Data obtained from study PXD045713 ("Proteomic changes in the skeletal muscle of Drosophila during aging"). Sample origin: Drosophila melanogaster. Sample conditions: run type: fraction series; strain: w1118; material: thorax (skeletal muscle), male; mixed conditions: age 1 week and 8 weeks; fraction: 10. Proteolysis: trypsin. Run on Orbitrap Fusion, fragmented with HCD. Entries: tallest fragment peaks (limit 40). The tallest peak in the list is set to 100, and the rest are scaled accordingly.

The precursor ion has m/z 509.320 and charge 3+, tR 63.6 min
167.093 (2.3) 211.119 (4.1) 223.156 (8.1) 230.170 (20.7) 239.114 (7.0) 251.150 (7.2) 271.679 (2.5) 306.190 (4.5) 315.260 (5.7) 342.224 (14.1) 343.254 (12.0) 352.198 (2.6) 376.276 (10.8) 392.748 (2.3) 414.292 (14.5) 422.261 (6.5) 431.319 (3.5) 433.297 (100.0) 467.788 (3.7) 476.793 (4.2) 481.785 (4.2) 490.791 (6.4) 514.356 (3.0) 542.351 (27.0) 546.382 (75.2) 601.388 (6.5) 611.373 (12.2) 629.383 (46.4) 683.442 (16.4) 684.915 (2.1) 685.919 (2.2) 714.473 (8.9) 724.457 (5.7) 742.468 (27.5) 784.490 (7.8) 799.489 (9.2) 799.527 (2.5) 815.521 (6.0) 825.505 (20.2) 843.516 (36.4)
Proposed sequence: (tmt)-IAQSLTHLGK(tmt)
Certainty: very high
PTMs: a TMT 6/10/11-plex tag on the N-terminus and a TMT 6/10/11-plex tag on K10
Chemical formula: C63[13C]8H122N16[15N]2O18
Calculated monoisotopic mass: 1524.9394 Da
Matched intensity: 92%
Cleavages seen: 9 of 9
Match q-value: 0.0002
Precursor neutral mass: 1524.938 Da
Stretches of unproven order: none
Identified fragments: 211.119 -> internal TH-CO; 223.156 -> internal HL-CO; 230.170 -> cleaved tag; 239.114 -> internal TH; 251.150 -> internal HL; 315.260 -> a1; 342.224 -> y4^2+; 343.254 -> b1; 352.198 -> internal LTH; 376.276 -> y1; 392.748 -> y5^2+; 414.292 -> b2; 433.297 -> y2; 481.785 -> b7-H2O^2+; 490.791 -> b7^2+; 514.356 -> a3; 542.351 -> b3; 546.382 -> y3; 601.388 -> a4; 611.373 -> b4-H2O; 629.383 -> b4; 683.442 -> y4; 714.473 -> a5; 724.457 -> b5-H2O; 742.468 -> b5; 784.490 -> y5; 815.521 -> a6; 825.505 -> b6-H2O; 843.516 -> b6